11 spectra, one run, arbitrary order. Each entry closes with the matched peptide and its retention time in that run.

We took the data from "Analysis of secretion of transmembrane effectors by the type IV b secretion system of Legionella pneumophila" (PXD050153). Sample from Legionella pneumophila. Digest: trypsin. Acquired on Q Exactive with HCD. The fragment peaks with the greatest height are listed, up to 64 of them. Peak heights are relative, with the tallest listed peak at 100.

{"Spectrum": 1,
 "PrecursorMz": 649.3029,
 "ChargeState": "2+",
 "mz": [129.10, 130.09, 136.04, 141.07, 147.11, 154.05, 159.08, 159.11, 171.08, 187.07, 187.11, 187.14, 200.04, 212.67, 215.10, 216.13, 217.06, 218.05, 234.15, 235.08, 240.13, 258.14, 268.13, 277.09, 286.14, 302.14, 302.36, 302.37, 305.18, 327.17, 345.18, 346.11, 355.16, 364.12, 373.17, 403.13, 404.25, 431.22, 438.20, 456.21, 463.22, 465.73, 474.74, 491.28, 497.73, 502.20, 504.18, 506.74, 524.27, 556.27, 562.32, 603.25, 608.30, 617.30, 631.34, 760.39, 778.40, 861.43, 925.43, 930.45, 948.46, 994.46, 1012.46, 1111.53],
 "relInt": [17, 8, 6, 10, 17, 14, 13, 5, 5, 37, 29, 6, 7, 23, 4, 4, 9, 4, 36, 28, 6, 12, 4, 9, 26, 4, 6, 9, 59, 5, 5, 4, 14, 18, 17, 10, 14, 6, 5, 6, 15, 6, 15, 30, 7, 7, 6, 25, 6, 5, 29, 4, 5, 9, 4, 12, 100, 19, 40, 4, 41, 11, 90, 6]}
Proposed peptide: ADVSM[Oxidation]ESASVASK
Probability correct: 0.99
Other candidates: none
Ions assigned:
147.11 y1
234.15 y2
305.18 y3
404.25 y4
491.28 y5
562.32 y6
778.40 y8
925.43 y9
463.22 y9 2+
1012.46 y10
506.74 y10 2+
1111.53 y11
556.27 y11 2+
187.07 b2
286.14 b3
373.17 b4
129.10 y1-H2O
130.09 y1-NH3
216.13 y2-H2O
631.34 y7-H2O
760.39 y8-H2O
861.43 y9-CH4SO
431.22 y9-CH4SO 2+
948.46 y10-CH4SO
994.46 y10-H2O
474.74 y10-CH4SO 2+
497.73 y10-H2O 2+
524.27 y11-CH4SO 2+
268.13 b3-H2O
355.16 b4-H2O
456.21 b5-CH4SO
502.20 b5-H2O
159.08 a2
258.14 a3
345.18 a4
617.30 parent-CH4SO 2+
159.11 int VS-CO
187.11 int VS
215.10 int DV
217.06 int SM[Oxidation]-H2O
235.08 int SM[Oxidation]
277.09 int M[Oxidation]E
302.14 int DVS
346.11 int SM[Oxidation]E-H2O
364.12 int SM[Oxidation]E
Recorded at 11.0 min

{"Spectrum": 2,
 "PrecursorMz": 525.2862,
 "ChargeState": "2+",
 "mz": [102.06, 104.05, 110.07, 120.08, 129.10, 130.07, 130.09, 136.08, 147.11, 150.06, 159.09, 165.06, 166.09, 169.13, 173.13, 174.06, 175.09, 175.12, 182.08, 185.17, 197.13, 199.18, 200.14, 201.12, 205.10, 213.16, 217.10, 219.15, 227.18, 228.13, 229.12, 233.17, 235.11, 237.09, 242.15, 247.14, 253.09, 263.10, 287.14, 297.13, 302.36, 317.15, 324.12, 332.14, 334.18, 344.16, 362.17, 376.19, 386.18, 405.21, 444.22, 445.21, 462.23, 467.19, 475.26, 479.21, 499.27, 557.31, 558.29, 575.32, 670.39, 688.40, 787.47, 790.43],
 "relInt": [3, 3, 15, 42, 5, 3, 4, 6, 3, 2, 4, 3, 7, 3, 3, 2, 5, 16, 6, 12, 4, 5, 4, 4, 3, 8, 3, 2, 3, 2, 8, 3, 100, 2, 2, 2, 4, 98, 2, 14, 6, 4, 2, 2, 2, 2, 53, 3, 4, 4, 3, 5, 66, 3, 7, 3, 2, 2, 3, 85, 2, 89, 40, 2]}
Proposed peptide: DFVILGTER
Probability correct: 0.99
Other candidates: none
Ions assigned:
175.12 y1
405.21 y3
462.23 y4
575.32 y5
688.40 y6
787.47 y7
263.10 b2
362.17 b3
475.26 b4
287.14 y2-NH3
444.22 y4-H2O
445.21 y4-NH3
557.31 y5-H2O
558.29 y5-NH3
670.39 y6-H2O
344.16 b3-H2O
235.11 a2
334.18 a3
185.17 int VI-CO
199.18 int IL-CO
213.16 int VI
219.15 int FV-CO
227.18 int IL
247.14 int FV
102.06 E immonium
120.08 F immonium
Recorded at 33.5 min

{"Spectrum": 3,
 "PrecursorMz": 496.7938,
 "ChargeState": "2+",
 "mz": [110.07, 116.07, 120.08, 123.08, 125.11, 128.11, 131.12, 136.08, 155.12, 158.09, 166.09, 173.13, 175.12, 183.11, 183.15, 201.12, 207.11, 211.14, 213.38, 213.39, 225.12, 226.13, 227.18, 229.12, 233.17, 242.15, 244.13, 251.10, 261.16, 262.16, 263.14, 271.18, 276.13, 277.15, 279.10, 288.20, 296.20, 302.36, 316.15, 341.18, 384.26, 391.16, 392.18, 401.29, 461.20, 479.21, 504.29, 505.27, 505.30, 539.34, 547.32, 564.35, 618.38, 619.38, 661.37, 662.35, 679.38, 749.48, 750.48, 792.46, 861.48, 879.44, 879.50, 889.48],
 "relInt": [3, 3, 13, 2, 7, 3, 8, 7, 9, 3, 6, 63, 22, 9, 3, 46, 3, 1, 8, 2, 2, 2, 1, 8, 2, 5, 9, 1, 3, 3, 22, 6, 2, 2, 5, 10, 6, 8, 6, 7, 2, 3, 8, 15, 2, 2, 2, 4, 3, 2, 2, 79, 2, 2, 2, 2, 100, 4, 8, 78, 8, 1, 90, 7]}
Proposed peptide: LSIDYLIR
Probability correct: 0.99
Other candidates: none
Ions assigned:
175.12 y1
288.20 y2
401.29 y3
564.35 y4
679.38 y5
792.46 y6
879.50 y7
201.12 b2
158.09 y1-NH3
271.18 y2-NH3
384.26 y3-NH3
547.32 y4-NH3
661.37 y5-H2O
662.35 y5-NH3
861.48 y7-H2O
183.11 b2-H2O
296.20 b3-H2O
173.13 a2
227.18 int LI
229.12 int ID
251.10 int DY-CO
277.15 int YL
279.10 int DY
316.15 int SID
392.18 int IDY
479.21 int SIDY
505.27 int IDYL
136.08 Y immonium
Recorded at 38.1 min

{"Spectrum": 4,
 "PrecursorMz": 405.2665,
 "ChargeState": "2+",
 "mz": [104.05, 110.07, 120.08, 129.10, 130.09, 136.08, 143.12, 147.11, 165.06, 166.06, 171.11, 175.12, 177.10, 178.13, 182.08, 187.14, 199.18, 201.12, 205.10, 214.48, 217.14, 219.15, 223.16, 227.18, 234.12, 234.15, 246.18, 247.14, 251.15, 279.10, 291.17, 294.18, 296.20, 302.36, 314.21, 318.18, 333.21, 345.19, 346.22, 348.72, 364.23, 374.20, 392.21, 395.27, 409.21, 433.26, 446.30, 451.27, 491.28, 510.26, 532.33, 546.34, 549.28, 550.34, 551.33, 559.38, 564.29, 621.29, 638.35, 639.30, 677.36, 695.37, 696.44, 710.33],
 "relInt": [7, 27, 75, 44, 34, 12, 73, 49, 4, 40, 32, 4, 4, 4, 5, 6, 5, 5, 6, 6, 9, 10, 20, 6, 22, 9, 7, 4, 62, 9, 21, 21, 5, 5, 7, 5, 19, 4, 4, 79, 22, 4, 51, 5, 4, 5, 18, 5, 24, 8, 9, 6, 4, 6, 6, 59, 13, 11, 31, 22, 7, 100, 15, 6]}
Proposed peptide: IHLISVK
Probability correct: 0.99
Other candidates: none
Ions assigned:
147.11 y1
246.18 y2
333.21 y3
446.30 y4
559.38 y5
696.44 y6
348.72 y6 2+
251.15 b2
364.23 b3
129.10 y1-H2O
130.09 y1-NH3
346.22 b3-H2O
546.34 b5-H2O
223.16 a2
296.20 int LIS-H2O
314.21 int LIS
451.27 int HLIS
110.07 H immonium
Recorded at 18.4 min

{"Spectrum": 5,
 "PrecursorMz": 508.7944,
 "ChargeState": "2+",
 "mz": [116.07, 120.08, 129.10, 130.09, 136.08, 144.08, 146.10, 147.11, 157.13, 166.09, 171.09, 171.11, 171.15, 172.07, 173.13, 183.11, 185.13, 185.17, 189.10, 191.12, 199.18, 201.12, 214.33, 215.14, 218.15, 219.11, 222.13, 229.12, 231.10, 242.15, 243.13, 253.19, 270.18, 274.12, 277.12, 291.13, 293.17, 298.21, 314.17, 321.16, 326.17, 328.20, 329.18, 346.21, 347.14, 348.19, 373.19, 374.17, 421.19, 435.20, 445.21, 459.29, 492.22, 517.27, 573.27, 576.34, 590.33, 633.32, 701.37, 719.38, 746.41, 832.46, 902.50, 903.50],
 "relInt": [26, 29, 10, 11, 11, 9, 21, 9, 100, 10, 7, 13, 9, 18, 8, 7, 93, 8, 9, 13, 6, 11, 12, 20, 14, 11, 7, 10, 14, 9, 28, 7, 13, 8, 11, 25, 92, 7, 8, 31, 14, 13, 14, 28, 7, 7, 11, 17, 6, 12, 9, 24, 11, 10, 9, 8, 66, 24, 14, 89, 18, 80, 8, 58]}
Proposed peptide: IAIEMIQAK
Probability correct: 0.99
Other candidates: none
Ions assigned:
147.11 y1
218.15 y2
346.21 y3
459.29 y4
590.33 y5
719.38 y6
832.46 y7
903.50 y8
185.13 b2
298.21 b3
129.10 y1-H2O
130.09 y1-NH3
201.12 y2-NH3
328.20 y3-H2O
329.18 y3-NH3
701.37 y6-H2O
157.13 a2
215.14 int IE-CO
242.15 int IQ
243.13 int IE
314.17 int AIE
373.19 int MIQ
374.17 int IEM
445.21 int AIEM
Recorded at 27.6 min

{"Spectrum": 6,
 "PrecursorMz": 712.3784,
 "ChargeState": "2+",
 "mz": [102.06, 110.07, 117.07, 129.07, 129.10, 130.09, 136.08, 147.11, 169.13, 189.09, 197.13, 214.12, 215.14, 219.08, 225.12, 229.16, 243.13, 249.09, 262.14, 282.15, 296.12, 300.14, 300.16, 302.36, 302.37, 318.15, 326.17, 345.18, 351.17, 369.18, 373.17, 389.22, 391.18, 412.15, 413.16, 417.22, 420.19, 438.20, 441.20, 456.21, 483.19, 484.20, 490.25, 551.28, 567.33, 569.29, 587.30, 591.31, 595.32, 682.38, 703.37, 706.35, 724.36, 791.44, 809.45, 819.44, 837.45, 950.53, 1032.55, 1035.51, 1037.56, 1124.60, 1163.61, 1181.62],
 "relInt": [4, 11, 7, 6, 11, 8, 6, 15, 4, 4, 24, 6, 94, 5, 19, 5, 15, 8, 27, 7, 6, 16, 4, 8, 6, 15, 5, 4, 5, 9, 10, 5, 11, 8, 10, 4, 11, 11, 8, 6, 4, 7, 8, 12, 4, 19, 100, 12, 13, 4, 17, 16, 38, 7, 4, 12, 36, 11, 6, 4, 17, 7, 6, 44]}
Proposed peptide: EIGSSLLHPVEDK
Probability correct: 0.99
Other candidates: none
Ions assigned:
147.11 y1
262.14 y2
391.18 y3
490.25 y4
724.36 y6
950.53 y8
1037.56 y9
1124.60 y10
1181.62 y11
591.31 y11 2+
243.13 b2
300.16 b3
587.30 b6
837.45 b8
129.10 y1-H2O
130.09 y1-NH3
373.17 y3-H2O
706.35 y6-H2O
1163.61 y11-H2O
225.12 b2-H2O
282.15 b3-H2O
369.18 b4-H2O
456.21 b5-H2O
569.29 b6-H2O
682.38 b7-H2O
819.44 b8-H2O
102.06 a1
215.14 a2
809.45 a8
703.37 parent-H2O 2+
169.13 int PV-CO
197.13 int PV
326.17 int PVE
345.18 int IGSS
441.20 int PVED
110.07 H immonium
Recorded at 24.7 min

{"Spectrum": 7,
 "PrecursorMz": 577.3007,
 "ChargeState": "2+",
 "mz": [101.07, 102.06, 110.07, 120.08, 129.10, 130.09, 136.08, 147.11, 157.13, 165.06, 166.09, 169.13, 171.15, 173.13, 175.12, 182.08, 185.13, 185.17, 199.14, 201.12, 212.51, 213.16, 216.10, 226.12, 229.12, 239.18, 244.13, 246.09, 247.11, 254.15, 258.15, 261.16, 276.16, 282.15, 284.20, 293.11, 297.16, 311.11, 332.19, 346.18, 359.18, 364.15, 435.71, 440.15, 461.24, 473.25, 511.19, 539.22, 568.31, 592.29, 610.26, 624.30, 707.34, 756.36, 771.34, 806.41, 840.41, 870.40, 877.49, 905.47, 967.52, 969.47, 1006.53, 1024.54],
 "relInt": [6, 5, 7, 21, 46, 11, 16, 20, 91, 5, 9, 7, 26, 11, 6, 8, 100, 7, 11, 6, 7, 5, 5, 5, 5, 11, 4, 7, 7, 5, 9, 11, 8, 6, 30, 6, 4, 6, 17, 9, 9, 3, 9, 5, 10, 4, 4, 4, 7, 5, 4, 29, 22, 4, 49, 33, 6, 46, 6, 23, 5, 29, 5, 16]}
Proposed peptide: ALVVM[Oxidation]YEANK
Probability correct: 0.99
Other candidates: none
Ions assigned:
147.11 y1
261.16 y2
332.19 y3
461.24 y4
624.30 y5
771.34 y6
870.40 y7
435.71 y7 2+
969.47 y8
185.13 b2
284.20 b3
129.10 y1-H2O
130.09 y1-NH3
244.13 y2-NH3
707.34 y6-CH4SO
806.41 y7-CH4SO
905.47 y8-CH4SO
157.13 a2
171.15 int VV-CO
185.17 int LV-CO
199.14 int VV
213.16 int LV
247.11 int VM[Oxidation]
293.11 int YE
311.11 int M[Oxidation]Y
346.18 int VVM[Oxidation]
364.15 int YEA
440.15 int M[Oxidation]YE
511.19 int M[Oxidation]YEA
539.22 int VM[Oxidation]YE
102.06 E immonium
136.08 Y immonium
Recorded at 20.1 min

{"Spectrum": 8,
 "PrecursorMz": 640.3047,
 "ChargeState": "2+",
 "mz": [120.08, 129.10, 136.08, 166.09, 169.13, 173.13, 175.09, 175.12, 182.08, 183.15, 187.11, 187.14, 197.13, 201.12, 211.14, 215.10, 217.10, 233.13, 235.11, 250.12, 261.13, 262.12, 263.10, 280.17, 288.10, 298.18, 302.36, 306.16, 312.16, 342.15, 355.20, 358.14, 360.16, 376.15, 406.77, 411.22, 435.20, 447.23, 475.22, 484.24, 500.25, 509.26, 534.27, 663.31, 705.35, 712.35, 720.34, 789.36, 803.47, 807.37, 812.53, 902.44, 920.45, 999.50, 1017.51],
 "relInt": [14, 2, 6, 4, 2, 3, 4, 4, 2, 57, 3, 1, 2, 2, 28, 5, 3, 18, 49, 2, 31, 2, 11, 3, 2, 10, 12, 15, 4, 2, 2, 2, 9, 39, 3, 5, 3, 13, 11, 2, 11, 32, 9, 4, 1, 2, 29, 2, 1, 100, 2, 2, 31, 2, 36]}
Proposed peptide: DFPLSGEVEMR
Probability correct: 0.99
Other candidates: none
Ions assigned:
175.12 y1
306.16 y2
435.20 y3
534.27 y4
663.31 y5
720.34 y6
807.37 y7
920.45 y8
1017.51 y9
509.26 y9 2+
263.10 b2
360.16 b3
789.36 y7-H2O
902.44 y8-H2O
999.50 y9-H2O
500.25 y9-H2O 2+
342.15 b3-H2O
235.11 a2
173.13 int LS-CO
183.15 int PL-CO
201.12 int LS
211.14 int PL
280.17 int PLS-H2O
298.18 int PLS
355.20 int PLSG
484.24 int PLSGE
120.08 F immonium
Recorded at 34.3 min

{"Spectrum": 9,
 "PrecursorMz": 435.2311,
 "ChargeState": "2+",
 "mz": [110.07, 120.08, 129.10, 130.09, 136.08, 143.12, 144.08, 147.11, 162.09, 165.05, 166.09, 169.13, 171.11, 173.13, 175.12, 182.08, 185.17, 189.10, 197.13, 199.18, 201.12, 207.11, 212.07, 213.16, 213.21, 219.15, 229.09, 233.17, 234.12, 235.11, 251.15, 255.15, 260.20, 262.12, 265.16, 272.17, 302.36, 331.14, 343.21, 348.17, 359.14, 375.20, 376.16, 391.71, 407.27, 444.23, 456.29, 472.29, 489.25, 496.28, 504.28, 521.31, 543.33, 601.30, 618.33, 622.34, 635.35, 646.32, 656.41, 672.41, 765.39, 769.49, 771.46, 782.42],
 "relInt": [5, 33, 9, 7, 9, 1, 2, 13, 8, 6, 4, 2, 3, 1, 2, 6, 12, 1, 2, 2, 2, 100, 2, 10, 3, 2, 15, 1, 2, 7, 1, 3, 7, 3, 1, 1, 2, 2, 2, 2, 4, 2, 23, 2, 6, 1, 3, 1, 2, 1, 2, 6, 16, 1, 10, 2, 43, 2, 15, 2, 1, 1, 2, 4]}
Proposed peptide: SFNNFLK
Probability correct: 0.99
Other candidates: none
Ions assigned:
147.11 y1
260.20 y2
407.27 y3
521.31 y4
635.35 y5
782.42 y6
391.71 y6 2+
235.11 b2
129.10 y1-H2O
130.09 y1-NH3
504.28 y4-NH3
618.33 y5-NH3
765.39 y6-NH3
331.14 b3-H2O
207.11 a2
229.09 int NN
234.12 int FN-CO
262.12 int FN
375.20 int NFL
376.16 int FNN
489.25 int NNFL
120.08 F immonium
Recorded at 27.2 min

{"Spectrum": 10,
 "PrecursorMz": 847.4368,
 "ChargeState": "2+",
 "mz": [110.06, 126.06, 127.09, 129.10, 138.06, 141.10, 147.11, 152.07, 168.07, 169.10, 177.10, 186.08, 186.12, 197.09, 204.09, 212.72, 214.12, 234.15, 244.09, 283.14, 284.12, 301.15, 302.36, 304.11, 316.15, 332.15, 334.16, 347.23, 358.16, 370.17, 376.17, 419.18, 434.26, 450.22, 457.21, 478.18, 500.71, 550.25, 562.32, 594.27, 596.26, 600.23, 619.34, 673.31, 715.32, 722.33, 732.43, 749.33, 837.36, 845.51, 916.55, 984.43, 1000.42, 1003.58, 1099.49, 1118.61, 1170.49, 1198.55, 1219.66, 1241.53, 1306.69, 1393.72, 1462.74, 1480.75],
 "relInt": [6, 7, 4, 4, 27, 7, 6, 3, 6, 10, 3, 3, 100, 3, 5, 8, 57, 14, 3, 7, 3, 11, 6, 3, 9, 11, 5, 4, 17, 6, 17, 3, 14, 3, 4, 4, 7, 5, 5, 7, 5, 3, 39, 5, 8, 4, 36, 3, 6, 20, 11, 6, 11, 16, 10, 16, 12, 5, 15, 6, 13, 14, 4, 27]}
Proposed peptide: NVSSSTDSAILGQSISK
Probability correct: 0.99
Other candidates: none
Ions assigned:
147.11 y1
234.15 y2
347.23 y3
434.26 y4
562.32 y5
619.34 y6
732.43 y7
845.51 y8
916.55 y9
1003.58 y10
1118.61 y11
1219.66 y12
1306.69 y13
1393.72 y14
1480.75 y15
214.12 b2
301.15 b3
129.10 y1-H2O
1462.74 y15-H2O
197.09 b2-NH3
283.14 b3-H2O
284.12 b3-NH3
370.17 b4-H2O
457.21 b5-H2O
186.12 a2
304.11 int STD
Recorded at 24.8 min

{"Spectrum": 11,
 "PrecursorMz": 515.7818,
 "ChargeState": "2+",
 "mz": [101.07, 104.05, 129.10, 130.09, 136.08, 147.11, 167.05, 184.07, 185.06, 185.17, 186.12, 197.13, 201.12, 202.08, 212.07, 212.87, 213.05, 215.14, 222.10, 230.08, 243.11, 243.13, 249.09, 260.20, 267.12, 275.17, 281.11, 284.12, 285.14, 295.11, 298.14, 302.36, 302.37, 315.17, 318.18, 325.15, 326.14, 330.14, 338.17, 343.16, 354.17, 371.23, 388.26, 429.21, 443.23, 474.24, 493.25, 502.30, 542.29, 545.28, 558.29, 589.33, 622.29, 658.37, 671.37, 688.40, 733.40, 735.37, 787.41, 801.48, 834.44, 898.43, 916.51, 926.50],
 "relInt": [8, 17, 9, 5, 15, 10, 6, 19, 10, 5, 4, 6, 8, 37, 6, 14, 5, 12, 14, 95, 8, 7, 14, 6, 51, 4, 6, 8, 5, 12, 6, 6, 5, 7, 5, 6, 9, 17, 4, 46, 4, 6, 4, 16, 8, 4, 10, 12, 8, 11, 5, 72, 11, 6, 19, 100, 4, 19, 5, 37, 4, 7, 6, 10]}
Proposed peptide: NDIVSNQIK
Probability correct: 0.99
Other candidates: none
Ions assigned:
147.11 y1
260.20 y2
388.26 y3
502.30 y4
589.33 y5
688.40 y6
801.48 y7
916.51 y8
230.08 b2
343.16 b3
129.10 y1-H2O
130.09 y1-NH3
371.23 y3-NH3
671.37 y6-NH3
212.07 b2-H2O
213.05 b2-NH3
325.15 b3-H2O
326.14 b3-NH3
202.08 a2
315.17 a3
243.11 int NQ
330.14 int SNQ
429.21 int VSNQ
443.23 int SNQI
101.07 Q immonium
Recorded at 15.7 min